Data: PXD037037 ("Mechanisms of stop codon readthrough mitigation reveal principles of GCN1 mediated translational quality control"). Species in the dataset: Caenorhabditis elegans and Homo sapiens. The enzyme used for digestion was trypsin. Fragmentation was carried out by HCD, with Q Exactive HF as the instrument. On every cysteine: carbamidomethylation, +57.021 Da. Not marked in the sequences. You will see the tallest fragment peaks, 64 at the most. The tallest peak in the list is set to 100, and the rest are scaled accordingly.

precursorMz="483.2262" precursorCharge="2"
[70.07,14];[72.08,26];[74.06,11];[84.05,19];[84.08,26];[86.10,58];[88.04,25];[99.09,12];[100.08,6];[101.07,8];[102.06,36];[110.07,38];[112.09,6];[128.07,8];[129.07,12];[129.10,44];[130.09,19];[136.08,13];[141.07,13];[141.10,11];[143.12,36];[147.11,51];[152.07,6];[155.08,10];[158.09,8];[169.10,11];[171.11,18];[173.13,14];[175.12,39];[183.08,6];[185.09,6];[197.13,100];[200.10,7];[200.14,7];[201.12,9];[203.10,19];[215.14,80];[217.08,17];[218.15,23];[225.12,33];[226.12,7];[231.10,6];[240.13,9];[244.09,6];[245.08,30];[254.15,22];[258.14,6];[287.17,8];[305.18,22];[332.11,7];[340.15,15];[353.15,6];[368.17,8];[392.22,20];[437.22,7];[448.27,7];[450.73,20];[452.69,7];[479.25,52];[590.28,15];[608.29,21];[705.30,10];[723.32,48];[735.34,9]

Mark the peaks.
147.11: y1, 218.15: y2, 305.18: y3, 392.22: y4, 479.25: y5, 608.29: y6, 723.32: y7, 129.10: y1-H2O, 130.09: y1-NH3, 200.14: y2-H2O, 201.12: y2-NH3, 287.17: y3-H2O, 590.28: y6-H2O, 705.30: y7-H2O, 353.15: y7-H2O 2+, 225.12: b2-H2O, 340.15: b3-H2O, 102.06: a1, 215.14: a2, 217.08: internal-ES, 245.08: internal-DE, 332.11: internal-DES, 84.05: imm(E-H2O), 84.08: imm(K-NH3), 86.10: imm(L/I), 88.04: imm(D)

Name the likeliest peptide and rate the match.
ELDESSSAK
Assignment confidence: 99%

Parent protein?
Uncharacterized integrin beta-like protein C05D9.3 (C05D9.3, Q9GYK2, Caenorhabditis elegans), residues 389 to 397.

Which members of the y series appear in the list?
y1, y2, y3, y4, y5, y6 and y7.

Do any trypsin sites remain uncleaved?
Count: 0.

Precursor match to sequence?
From the calculated m/z, 483.2247, an error of +3.0 ppm follows.